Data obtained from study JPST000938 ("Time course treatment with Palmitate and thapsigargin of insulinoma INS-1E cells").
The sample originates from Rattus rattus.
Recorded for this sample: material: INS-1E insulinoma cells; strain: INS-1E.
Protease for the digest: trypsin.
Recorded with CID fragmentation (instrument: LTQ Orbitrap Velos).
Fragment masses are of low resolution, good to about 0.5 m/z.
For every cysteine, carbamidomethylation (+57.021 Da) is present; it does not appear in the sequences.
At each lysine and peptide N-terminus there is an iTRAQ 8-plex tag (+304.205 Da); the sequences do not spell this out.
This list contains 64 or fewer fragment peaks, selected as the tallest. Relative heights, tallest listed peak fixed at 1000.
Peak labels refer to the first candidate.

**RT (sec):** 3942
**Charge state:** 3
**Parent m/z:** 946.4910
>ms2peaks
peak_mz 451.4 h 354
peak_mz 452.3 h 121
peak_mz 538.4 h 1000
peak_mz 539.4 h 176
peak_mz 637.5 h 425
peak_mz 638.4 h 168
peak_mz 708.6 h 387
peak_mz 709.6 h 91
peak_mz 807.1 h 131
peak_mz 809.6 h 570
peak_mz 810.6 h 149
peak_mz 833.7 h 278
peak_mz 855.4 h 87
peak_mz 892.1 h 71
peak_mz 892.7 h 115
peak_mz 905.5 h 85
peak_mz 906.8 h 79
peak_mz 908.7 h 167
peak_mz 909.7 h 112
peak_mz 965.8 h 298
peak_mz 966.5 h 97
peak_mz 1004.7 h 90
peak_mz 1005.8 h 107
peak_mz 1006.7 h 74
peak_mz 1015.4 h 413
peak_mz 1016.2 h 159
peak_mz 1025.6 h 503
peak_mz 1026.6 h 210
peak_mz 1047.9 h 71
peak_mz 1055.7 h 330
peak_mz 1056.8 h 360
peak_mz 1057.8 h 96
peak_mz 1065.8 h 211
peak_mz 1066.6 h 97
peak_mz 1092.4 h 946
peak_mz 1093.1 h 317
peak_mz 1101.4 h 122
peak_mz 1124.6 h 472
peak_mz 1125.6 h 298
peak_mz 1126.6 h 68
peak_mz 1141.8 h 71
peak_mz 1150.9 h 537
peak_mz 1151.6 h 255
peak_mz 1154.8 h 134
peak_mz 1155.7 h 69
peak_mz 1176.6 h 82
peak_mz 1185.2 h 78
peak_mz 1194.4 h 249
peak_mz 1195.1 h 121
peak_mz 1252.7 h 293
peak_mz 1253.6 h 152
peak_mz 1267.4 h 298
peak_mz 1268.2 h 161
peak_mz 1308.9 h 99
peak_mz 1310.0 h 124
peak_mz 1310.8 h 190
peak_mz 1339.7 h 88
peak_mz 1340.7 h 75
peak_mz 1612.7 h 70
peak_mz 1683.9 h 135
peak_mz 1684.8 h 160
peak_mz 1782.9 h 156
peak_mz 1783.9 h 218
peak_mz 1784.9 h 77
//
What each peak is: y1 at 451.4 | y2 at 538.4 | y2 13C at 539.4 | y3 at 637.5 | y4 at 708.6 | y4 13C at 709.6 | b13^2 at 807.1 | y5 at 809.6 | y5 13C at 810.6 | b14-H2O^2 at 833.7 | b5 at 855.4 | b15^2 at 892.1 | y6 at 908.7 | y6 13C at 909.7 | b16^2 at 965.8 | b17^2 at 1015.4 | b7 at 1025.6 | b7 13C at 1026.6 | y7 at 1055.7 | b18-H2O^2 at 1056.8 | b18^2 at 1065.8 | b19^2 at 1101.4 | b8 at 1124.6 | b8 13C at 1125.6 | b20-H2O^2 at 1141.8 | b20^2 at 1150.9 | y8 at 1154.8 | y8 13C at 1155.7 | b21^2 at 1194.4 | b9 at 1252.7 | b9 13C at 1253.6 | b10 at 1339.7 | b10 13C at 1340.7 | b13 at 1612.7 | b14 at 1683.9 | b14 13C at 1684.8 | b15 at 1782.9
Proposed peptide: FADGCAVVQSGDTAVM[Oxidation]VTAVSK - confident, 99%
PTMs: oxidation on M16; Elemental formula: C107[13C]14H201N31[15N]2O40S2; Theoretical neutral mass: 2836.4560 Da; Error: -1.7 ppm; Source protein: Polyribonucleotide nucleotidyltransferase 1, mitochondrial (Pnpt1, G3V6G7); Position in protein: 66-87; Measured neutral mass: 2836.451 Da